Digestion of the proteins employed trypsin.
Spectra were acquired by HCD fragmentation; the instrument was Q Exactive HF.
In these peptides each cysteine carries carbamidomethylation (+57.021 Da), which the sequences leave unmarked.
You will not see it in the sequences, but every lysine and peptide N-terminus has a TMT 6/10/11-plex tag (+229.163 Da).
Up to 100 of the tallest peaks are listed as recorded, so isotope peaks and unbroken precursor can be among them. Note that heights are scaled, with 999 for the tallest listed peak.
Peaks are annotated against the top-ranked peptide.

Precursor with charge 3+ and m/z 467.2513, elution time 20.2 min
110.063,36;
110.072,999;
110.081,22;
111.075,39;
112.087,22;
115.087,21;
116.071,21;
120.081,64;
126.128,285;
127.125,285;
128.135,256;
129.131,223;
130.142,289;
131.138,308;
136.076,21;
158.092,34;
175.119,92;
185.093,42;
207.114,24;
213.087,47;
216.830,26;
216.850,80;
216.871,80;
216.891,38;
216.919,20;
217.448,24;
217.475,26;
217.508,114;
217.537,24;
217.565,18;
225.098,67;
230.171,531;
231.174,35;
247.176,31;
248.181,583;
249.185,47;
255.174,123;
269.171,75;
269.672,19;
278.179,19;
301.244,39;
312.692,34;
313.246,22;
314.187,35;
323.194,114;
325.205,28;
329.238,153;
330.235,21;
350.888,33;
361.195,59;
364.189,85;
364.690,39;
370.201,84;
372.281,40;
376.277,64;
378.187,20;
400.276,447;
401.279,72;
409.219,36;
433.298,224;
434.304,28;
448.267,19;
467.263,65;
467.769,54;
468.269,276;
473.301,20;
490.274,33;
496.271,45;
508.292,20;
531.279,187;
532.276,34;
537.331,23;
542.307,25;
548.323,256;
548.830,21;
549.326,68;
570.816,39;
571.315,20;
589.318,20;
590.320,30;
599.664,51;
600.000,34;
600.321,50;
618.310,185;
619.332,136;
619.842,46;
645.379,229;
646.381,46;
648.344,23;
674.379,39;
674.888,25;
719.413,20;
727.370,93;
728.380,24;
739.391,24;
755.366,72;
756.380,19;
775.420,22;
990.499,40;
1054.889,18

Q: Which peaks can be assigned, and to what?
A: [(376.277, "y1"), (433.298, "y2"), (548.323, "y3"), (645.379, "y4"), (323.194, "y4^2+"), (531.279, "b2"), (618.310, "b3"), (755.366, "b4"), (378.187, "b4^2+"), (314.187, "y4-18^2+"), (590.320, "a3"), (727.370, "a4"), (110.072, "H immonium"), (230.171, "intact tag"), (126.128, "reporter"), (127.125, "reporter"), (128.135, "reporter"), (129.131, "reporter"), (130.142, "reporter"), (131.138, "reporter"), (111.075, "H immonium iso1"), (231.174, "intact tag iso1"), (434.304, "y2 iso1"), (549.326, "y3 iso1"), (646.381, "y4 iso1"), (728.380, "a4 iso1")]

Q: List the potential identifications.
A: {"WDSHPDGK": "99%"}